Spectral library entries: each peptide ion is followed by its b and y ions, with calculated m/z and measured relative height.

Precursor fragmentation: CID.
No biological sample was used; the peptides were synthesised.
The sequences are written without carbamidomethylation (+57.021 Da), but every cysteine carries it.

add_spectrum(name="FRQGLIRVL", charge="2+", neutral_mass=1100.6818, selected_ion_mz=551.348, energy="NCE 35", ions=[(231.170, 30, "y2"), (245.132, 70, "b4²⁺"), (250.681, 10, "y4²⁺"), (304.177, 180, "b2"), (307.223, 10, "y5²⁺"), (335.734, 20, "y6²⁺"), (358.216, 20, "b6²⁺"), (387.271, 100, "y3"), (399.763, 20, "y7²⁺"), (432.235, 50, "b3"), (436.267, 1000, "b7²⁺"), (477.814, 260, "y8²⁺"), (485.801, 450, "b8²⁺"), (489.257, 30, "b4"), (500.355, 150, "y4"), (602.341, 140, "b5"), (613.440, 40, "y5"), (670.461, 270, "y6"), (715.425, 180, "b6"), (798.520, 460, "y7"), (871.526, 10, "b7"), (954.621, 30, "y8"), (970.594, 20, "b8")])

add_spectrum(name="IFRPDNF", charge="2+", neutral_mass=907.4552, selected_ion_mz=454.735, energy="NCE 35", ions=[(166.086, 377, "y1"), (261.160, 299, "b2"), (280.129, 117, "y2"), (372.195, 377, "b6²⁺"), (395.156, 13, "y3"), (398.193, 26, "y6²⁺"), (417.261, 1000, "b3"), (492.209, 831, "y4"), (514.314, 13, "b4"), (629.341, 182, "b5"), (648.310, 896, "y5"), (743.383, 688, "b6"), (795.378, 208, "y6")])

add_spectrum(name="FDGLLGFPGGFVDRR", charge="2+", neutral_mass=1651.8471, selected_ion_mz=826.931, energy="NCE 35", ions=[(331.220, 90, "y2"), (610.830, 10, "y11²⁺"), (695.883, 1000, "y13²⁺"), (750.382, 20, "b7"), (903.480, 20, "y8"), (1322.642, 50, "b13")])

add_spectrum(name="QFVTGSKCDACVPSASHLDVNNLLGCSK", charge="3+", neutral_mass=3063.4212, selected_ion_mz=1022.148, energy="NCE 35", ions=[(339.186, 10, "y6²⁺"), (374.703, 20, "b7²⁺"), (375.203, 30, "b3"), (394.175, 30, "y3"), (451.197, 140, "y4"), (453.229, 30, "y8²⁺"), (454.718, 30, "b8²⁺"), (476.250, 20, "b4"), (502.763, 20, "y9²⁺"), (547.750, 30, "b10²⁺"), (564.281, 110, "y5"), (616.819, 20, "y11²⁺"), (620.304, 10, "b6"), (627.766, 20, "b11²⁺"), (677.365, 80, "y6"), (685.348, 110, "y12²⁺"), (725.826, 40, "b13²⁺"), (728.864, 110, "y13²⁺"), (748.399, 30, "b7"), (764.383, 70, "y14²⁺"), (791.408, 100, "y7"), (804.861, 40, "b15²⁺"), (807.899, 70, "y15²⁺"), (848.377, 90, "b16²⁺"), (856.425, 1000, "y16²⁺"), (905.451, 190, "y8"), (905.959, 200, "y17²⁺"), (908.429, 250, "b8"), (916.906, 90, "b17²⁺"), (973.448, 220, "b18²⁺"), (1004.519, 600, "y9"), (1079.007, 80, "y20²⁺"), (1080.496, 50, "b20²⁺"), (1094.494, 30, "b10"), (1119.546, 340, "y10"), (1137.518, 80, "b21²⁺"), (1159.022, 100, "y21²⁺"), (1232.630, 250, "y11"), (1251.081, 70, "b23²⁺"), (1254.524, 20, "b11"), (1266.586, 30, "y23²⁺"), (1295.096, 40, "y24²⁺"), (1307.623, 130, "b24²⁺"), (1336.134, 190, "b25²⁺"), (1345.620, 200, "y25²⁺"), (1353.593, 120, "b12"), (1369.689, 110, "y12"), (1395.154, 190, "y26²⁺"), (1416.149, 30, "b26²⁺"), (1450.645, 20, "b13"), (1456.721, 110, "y13"), (1459.665, 40, "b27²⁺"), (1468.689, 20, "y27²⁺"), (1527.758, 40, "y14"), (1614.790, 50, "y15"), (1695.746, 50, "b16"), (1711.843, 140, "y16")])

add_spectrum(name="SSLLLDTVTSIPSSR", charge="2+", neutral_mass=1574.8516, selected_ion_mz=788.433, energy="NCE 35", ions=[(262.151, 20, "y2"), (288.155, 20, "b3"), (401.239, 20, "b4"), (446.236, 1000, "y4"), (514.324, 30, "b5"), (531.775, 20, "y10²⁺"), (559.320, 250, "y5"), (588.317, 20, "y11²⁺"), (629.350, 150, "b6"), (644.859, 40, "y12²⁺"), (646.352, 200, "y6"), (701.401, 40, "y13²⁺"), (730.398, 100, "b7"), (747.400, 320, "y7"), (829.467, 140, "b8"), (846.468, 50, "y8"), (930.514, 110, "b9"), (947.516, 60, "y9"), (1017.546, 90, "b10"), (1062.543, 140, "y10"), (1130.630, 170, "b11"), (1175.627, 50, "y11"), (1227.683, 10, "b12"), (1314.715, 20, "b13"), (1401.747, 10, "b14")])

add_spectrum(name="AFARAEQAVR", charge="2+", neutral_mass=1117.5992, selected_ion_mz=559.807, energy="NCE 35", ions=[(175.119, 356, "y1"), (219.113, 149, "b2"), (259.148, 11, "b5²⁺"), (274.187, 80, "y2"), (290.150, 57, "b3"), (301.666, 57, "y5²⁺"), (345.224, 103, "y3"), (387.698, 92, "b7²⁺"), (415.236, 161, "y7²⁺"), (423.217, 92, "b8²⁺"), (446.251, 230, "b4"), (450.754, 207, "y8²⁺"), (472.751, 103, "b9²⁺"), (473.283, 689, "y4"), (517.288, 115, "b5"), (524.288, 103, "y9²⁺"), (602.326, 253, "y5"), (646.331, 621, "b6"), (673.363, 782, "y6"), (774.389, 230, "b7"), (829.464, 57, "y7"), (845.426, 506, "b8"), (900.501, 23, "y8"), (944.495, 1000, "b9")])